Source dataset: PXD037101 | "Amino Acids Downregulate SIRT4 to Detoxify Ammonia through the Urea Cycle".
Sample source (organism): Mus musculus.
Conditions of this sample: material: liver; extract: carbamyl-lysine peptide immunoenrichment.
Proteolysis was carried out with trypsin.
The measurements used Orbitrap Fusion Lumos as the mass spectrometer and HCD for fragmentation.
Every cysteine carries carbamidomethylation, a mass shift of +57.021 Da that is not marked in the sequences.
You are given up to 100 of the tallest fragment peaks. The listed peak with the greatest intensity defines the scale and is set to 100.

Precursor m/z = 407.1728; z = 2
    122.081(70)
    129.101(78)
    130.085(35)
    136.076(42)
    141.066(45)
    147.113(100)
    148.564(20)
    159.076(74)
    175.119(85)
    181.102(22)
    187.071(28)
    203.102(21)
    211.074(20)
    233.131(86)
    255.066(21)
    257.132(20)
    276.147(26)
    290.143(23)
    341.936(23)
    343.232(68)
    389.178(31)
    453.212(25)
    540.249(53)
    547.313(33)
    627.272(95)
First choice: GESSYDR
Probability: 99%
Modified residues: none; Formula: C32H48N10O15; Monoisotopic mass: 812.3301 Da; Mass error: +1.2 ppm; Matched intensity: 37%; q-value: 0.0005
Fragment annotation: 175.12 is y1 +R, 290.14 is y2 +D, 453.21 is y3 +Y, 540.25 is y4 +S, 627.27 is y5 +S, 187.07 is b2 +GE, 159.08 is a2, 136.08 is Imm-Y